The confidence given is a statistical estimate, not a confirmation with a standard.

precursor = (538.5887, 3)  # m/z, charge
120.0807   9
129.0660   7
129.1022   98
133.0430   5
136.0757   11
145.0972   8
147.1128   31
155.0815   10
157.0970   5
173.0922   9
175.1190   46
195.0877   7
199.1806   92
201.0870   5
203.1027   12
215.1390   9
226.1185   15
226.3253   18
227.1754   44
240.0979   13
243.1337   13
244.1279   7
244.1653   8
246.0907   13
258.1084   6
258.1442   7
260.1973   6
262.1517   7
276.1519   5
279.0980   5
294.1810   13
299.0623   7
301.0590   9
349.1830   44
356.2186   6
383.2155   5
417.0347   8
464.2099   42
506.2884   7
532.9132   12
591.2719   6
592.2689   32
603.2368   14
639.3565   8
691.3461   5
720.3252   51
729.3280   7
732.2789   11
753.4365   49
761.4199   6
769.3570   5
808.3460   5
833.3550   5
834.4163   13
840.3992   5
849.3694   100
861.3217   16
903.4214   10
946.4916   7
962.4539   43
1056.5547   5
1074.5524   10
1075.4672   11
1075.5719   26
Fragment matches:
- y1 +R, 175.1190
- y6, 753.4365
- y12 2+, 729.3280
- b5, 603.2368
- b6 +E, 732.2789
- b7 +E, 861.3217
- b12 2+, 720.3252
- y5-NH3, 639.3565
- precursor-NH3 3+, 532.9132
Putative peptide: RDESDEEPPRVER (confidence 0.90)
Mods: none | Monoisotopic mass: 1612.7441 Da | Precursor mass error: +0.1 ppm | Matched intensity: 19% | Bond coverage: 5 of 12 | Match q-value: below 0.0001 | Order not fixed by the main ion series: D2-D5, P8-E12

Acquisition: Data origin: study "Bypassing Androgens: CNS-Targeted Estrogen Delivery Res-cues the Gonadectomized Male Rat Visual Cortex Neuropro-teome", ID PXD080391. Organism(s): Rattus norvegicus. Recorded for this sample: strain: Brown Norway; material: visual cortex. Protease used: trypsin. The mass spectrometer was Orbitrap Exploris 480.